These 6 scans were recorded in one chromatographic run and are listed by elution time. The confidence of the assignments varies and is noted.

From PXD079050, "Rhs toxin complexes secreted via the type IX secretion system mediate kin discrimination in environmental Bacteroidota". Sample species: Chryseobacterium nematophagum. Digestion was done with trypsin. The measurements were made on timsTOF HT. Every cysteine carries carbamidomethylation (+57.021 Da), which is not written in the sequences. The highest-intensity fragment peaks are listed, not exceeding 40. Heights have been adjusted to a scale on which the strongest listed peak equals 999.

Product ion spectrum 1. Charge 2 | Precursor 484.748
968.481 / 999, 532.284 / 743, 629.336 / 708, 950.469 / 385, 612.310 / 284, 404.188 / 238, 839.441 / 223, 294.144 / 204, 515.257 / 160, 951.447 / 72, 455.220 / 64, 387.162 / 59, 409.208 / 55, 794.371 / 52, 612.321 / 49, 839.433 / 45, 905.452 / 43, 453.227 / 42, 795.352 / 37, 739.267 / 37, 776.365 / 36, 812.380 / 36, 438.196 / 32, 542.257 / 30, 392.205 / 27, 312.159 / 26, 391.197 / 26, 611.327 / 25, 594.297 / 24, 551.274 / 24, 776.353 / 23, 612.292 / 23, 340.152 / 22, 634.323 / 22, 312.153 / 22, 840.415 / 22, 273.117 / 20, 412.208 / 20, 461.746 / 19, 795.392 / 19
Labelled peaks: 404.188 [y3 +NDR] | 532.284 [y4 +K] | 629.336 [y5 +P] | 839.441 [y7 +D[-18.0106]L] | 340.152 [b3 +ED[-18.0106]L] | 794.371 [b7] | 273.117 [y2-NH3] | 387.162 [y3-NH3] | 515.257 [y4-NH3] | 611.327 [y5-H2O] | 612.310 [y5-NH3] | 776.353 [b7-H2O] | 312.153 [a3] | 968.481 [prec]
Putative IDs: {"ED[-18.0106]LPKNDR": "75%", "E[-18.0106]DLPKNDR": "10%"}

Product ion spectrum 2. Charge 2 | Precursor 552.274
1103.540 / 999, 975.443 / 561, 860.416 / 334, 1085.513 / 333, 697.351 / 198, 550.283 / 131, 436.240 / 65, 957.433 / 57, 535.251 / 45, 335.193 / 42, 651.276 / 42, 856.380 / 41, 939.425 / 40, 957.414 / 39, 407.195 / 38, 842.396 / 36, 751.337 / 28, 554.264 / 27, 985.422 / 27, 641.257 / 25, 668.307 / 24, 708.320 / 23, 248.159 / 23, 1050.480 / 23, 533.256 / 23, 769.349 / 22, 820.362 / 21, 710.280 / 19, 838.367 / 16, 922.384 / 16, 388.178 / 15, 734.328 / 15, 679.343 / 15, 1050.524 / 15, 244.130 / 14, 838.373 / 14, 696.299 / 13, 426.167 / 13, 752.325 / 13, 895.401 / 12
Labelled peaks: 248.159 [y2 +TK] | 335.193 [y3 +S] | 436.240 [y4 +T] | 550.283 [y5 +N] | 697.351 [y6 +F] | 860.416 [y7 +Y] | 975.443 [y8 +D] | 244.130 [b2 +KD] | 407.195 [b3 +Y] | 554.264 [b4 +F] | 668.307 [b5 +N] | 769.349 [b6 +T] | 856.380 [b7 +S] | 957.433 [b8 +T] | 533.256 [y5-NH3] | 679.343 [y6-H2O] | 842.396 [y7-H2O] | 651.276 [b5-NH3] | 751.337 [b6-H2O] | 752.325 [b6-NH3] | 838.373 [b7-H2O] | 939.425 [b8-H2O] | 1103.540 [prec] | 426.167 [int DYF]
Putative IDs: {"KDYFNTSTK": "99%"}
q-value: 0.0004
From protein: 1-phosphatidylinositol phosphodiesterase (D1632_04085, A0A3M7LGE2)
Protein's organism: Chryseobacterium nematophagum
Order taken from the database: none

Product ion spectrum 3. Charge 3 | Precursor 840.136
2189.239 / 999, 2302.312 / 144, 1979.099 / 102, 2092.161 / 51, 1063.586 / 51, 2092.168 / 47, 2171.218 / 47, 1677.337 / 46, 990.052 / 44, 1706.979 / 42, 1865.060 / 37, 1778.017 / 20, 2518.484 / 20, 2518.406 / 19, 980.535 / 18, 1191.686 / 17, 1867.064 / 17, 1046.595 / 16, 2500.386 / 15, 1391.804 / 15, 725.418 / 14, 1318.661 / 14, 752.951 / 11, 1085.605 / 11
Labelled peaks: 1063.586 [y10] | 1191.686 [y11 +K] | 1391.804 [y13 +TV] | 752.951 [y14^2+ +L] | 1706.979 [y16 +TT] | 1778.017 [y17 +A] | 1865.060 [y18 +S] | 1979.099 [y19 +N] | 990.052 [y19^2+] | 2092.168 [y20 +I] | 1046.595 [y20^2+] | 2189.239 [y21 +P] | 2302.312 [y22 +I] | 2171.218 [y21-H2O] | 2518.406 [prec]
Putative IDs: {"TN[+0.9840]IPINSATTLTVKPGLSNPHTIK": "60%", "TNIPINSATTLTVKPGLSNPHTIK at M+1": "25%", "another sequence or form": "15%"}
From protein: Uncharacterized protein (D1632_17050, A0A3M7L5L1)
Protein's organism: Chryseobacterium nematophagum

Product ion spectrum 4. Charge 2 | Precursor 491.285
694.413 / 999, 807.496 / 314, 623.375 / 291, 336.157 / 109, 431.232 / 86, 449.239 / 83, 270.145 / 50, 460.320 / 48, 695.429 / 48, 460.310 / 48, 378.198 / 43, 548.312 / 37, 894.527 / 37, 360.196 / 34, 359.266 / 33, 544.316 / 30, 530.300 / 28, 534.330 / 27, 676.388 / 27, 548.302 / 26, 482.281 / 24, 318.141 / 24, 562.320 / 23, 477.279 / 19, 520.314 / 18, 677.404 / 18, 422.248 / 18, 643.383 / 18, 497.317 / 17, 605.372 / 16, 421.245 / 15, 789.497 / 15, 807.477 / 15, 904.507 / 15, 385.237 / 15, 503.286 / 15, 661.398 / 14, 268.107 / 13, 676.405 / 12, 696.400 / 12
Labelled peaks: 359.266 [y3 +LVK] | 460.310 [y4 +T] | 623.375 [y5 +Y] | 694.413 [y6 +A] | 807.496 [y7 +I] | 894.527 [y8 +S] | 605.372 [y5-H2O] | 676.405 [y6-H2O] | 270.145 [b3-H2O] | 482.281 [prec-H2O^2+] | 336.157 [int AYT] | 449.239 [int IAYT]
Putative IDs: {"SSIAYTLVK": "99%"}
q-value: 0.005
Order taken from the database: L7-K9

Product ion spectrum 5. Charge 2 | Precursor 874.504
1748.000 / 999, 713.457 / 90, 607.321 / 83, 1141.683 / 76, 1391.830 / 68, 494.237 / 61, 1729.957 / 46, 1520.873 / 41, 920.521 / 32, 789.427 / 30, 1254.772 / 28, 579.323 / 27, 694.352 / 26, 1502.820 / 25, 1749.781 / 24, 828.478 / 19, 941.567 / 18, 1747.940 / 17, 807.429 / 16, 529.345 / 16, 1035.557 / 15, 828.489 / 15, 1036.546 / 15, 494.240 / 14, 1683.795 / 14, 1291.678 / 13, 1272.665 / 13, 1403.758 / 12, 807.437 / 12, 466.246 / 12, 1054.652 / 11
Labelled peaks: 713.457 [y7] | 828.478 [y8 +D] | 941.567 [y9 +I] | 1054.652 [y10 +I] | 1141.683 [y11 +S] | 1254.772 [y12 +I] | 1391.830 [y13 +H] | 1520.873 [y14 +Q[+0.9840]] | 494.237 [b4] | 607.321 [b5 +I] | 694.352 [b6 +S] | 807.437 [b7 +I] | 920.521 [b8 +I] | 1035.557 [b9 +D] | 1403.758 [b13] | 1502.820 [b14 +V] | 789.427 [b7-H2O] | 1272.665 [b12-H2O] | 579.323 [a5] | 1748.000 [prec]
Putative IDs: {"NIQ[+0.9840]HISIIDPTGIVVK": "70%", "N[+0.9840]IQHISIIDPTGIVVK": "15%", "NIQ[+0.9840]HLSIIDPTGIVVK": "15%"}

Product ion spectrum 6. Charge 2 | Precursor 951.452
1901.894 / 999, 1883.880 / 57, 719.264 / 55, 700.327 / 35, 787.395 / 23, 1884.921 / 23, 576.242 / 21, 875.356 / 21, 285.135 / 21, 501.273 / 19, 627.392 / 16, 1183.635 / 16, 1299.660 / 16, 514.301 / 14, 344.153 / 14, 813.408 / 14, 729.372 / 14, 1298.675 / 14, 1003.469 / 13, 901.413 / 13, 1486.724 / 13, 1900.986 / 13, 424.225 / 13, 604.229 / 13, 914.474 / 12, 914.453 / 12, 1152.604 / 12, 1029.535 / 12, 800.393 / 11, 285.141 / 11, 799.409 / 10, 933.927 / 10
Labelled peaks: 424.225 [y3 +NYK] | 700.327 [y5 +FE] | 813.408 [y6 +L] | 914.453 [y7 +T] | 1183.635 [y10 +GVL] | 1298.675 [y11 +N[+0.9840]] | 1486.724 [y13 +GM] | 285.135 [b2 +HF] | 604.229 [b5 +MGM] | 719.264 [b6 +N[+0.9840]] | 875.356 [b8 +GV] | 800.393 [y14-H2O^2+] | 576.242 [a5] | 1901.894 [prec]
Putative IDs: {"HFMGMN[+0.9840]GVLTLFENYK": "99%"}
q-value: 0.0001
Order taken from the database: H1-F2, G4-M5, G7-V8, F12-E13, N14-K16